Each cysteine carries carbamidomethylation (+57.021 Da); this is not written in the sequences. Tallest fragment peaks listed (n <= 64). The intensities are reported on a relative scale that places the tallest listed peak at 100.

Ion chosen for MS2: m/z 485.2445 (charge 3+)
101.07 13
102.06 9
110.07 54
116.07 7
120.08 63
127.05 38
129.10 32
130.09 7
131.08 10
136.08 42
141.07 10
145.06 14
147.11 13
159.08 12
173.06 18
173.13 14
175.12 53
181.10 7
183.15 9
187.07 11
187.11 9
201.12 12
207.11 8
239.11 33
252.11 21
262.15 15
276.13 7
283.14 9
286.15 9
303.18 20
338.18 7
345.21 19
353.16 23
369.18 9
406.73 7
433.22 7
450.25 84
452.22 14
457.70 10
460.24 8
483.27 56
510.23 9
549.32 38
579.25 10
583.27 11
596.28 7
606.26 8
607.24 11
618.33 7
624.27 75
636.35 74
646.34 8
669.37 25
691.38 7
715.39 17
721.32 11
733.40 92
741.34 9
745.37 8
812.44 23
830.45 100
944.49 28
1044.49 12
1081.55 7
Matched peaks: y1 +R at 175.12 | y2 +Q at 303.18 | y3 +F at 450.25 | y4 +V at 549.32 | y5 +S at 636.35 | y6 +P at 733.40 | y7 +P at 830.45 | y8 +N at 944.49 | y9 +H at 1081.55 | b2 +GD at 173.06 | b5 +VTH at 510.23 | b6 +N at 624.27 | b7 +P at 721.32 | y2-NH3 at 286.15 | y3-NH3 at 433.22 | y5-H2O at 618.33 | y6-H2O at 715.39 | y7-H2O at 812.44 | y7-H2O²⁺ at 406.73 | b6-H2O at 606.26 | a2 at 145.06 | a6 at 596.28 | VT-CO internal at 173.13 | SV internal at 187.11 | VT internal at 201.12 | TH internal at 239.11 | HN internal at 252.11 | FQ internal at 276.13 | VTH internal at 338.18 | THN internal at 353.16 | imm. Q at 101.07 | imm. H at 110.07 | imm. F at 120.08
Rank 1: GDVTHNPPSVFQR
Chance of being right: 0.99
Alternatives: none
PTMs: none
Mass error: +0.5 ppm
Matched intensity: 68%
Backbone bonds with an ion: 10 of 12
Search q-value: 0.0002
Protein match: Mu-adaptin 1, putative (Tb07.13M20.120, Q57YC8)
Residues: 22-34
Organism: Trypanosoma brucei
Neutral mass: 1452.712 Da

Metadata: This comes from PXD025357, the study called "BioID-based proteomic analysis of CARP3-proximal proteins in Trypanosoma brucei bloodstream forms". The sample comes from Trypanosoma brucei. The sample: material: cells; time: bloodstream form. The peptides come from proteins digested with trypsin. Instrument for these spectra: Q Exactive. Fragment m/z values are singly charged equivalents where a charge could be assigned, and as recorded otherwise.